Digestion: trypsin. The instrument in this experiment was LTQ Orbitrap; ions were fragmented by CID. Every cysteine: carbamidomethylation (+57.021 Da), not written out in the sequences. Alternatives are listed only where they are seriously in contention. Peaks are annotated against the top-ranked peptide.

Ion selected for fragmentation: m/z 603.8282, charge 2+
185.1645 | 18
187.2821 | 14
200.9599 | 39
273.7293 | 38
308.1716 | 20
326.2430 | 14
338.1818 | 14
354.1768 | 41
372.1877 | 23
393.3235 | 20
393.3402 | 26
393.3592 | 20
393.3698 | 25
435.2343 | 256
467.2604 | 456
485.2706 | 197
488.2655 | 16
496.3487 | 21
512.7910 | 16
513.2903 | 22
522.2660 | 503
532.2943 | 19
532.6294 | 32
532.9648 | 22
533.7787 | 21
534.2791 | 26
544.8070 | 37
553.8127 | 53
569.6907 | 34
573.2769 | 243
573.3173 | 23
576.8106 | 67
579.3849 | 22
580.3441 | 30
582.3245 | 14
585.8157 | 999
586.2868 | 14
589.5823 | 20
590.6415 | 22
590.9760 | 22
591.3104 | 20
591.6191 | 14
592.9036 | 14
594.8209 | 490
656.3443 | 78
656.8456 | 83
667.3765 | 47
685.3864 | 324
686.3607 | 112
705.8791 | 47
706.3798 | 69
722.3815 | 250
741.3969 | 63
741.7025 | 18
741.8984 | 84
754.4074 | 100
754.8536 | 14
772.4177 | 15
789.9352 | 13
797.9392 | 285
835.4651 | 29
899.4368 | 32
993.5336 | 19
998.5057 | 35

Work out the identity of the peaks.
y2 at 338.1818, y3 at 435.2343, y4 at 522.2660, y6 at 722.3815, y7 at 835.4651, y9 at 993.5336, y10^2 at 553.8127, b4 at 372.1877, b5 at 485.2706, b7 at 685.3864, b8 at 772.4177, y9-H2O^2 at 488.2655, y10-H2O^2 at 544.8070, b4-H2O at 354.1768, b5-H2O at 467.2604, b6-H2O at 580.3441, b7-H2O at 667.3765, b8-H2O at 754.4074, prec-H2O^2 at 594.8209

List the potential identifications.
(+43.01)-GIGTIISSPYR
Estimated probability: 85%
Not ruled out: anything else (15%)

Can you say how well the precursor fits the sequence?
By calculation the m/z is 603.8275, which means an error of +1.2 ppm.

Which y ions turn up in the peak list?
y2, y3, y4, y6, y7, y9 and y10.

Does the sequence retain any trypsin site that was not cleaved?
Zero missed sites.

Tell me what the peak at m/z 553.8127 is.
Peak m/z 553.8127 -> y10^2: the last 10 residues (IGTIISSPYR), charge 2+.